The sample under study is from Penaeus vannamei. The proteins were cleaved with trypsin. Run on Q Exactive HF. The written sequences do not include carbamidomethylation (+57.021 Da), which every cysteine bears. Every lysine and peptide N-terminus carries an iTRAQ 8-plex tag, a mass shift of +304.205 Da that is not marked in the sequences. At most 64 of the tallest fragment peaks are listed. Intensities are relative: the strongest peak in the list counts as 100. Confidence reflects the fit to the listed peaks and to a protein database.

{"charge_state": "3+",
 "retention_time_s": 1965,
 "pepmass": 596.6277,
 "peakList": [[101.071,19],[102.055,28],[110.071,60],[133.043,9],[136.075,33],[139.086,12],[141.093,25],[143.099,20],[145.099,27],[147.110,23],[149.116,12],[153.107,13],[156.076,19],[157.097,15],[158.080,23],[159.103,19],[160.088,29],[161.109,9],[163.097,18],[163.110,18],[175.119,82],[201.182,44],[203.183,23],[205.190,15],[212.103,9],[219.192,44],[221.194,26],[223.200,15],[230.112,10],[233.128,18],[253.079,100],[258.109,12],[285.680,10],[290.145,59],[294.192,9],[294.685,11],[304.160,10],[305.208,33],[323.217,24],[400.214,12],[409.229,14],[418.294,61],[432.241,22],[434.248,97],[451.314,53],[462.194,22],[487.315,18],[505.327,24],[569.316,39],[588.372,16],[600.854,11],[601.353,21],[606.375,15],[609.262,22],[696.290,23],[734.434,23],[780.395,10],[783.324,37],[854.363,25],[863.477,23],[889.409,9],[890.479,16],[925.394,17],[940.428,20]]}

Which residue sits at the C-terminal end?
Arginine, R.

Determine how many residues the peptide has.
Residue count: 14.

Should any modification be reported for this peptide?
Modifications to report: none.

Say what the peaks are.
175.119 is y1, 290.145 is y2, 462.194 is y4, 609.262 is y5, 696.290 is y6, 783.324 is y7, 854.363 is y8, 925.394 is y9, 418.294 is b1, 505.327 is b2, 606.375 is b3, 734.434 is b4, 863.477 is b5, 487.315 is b2-18, 212.103 is AAS-18 internal, 230.112 is AAS internal, 101.071 is imm Q, 102.055 is imm E

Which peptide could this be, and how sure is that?
LSTQEAASSFGDDR, probability 99%

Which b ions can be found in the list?
b1, b2, b3, b4 and b5.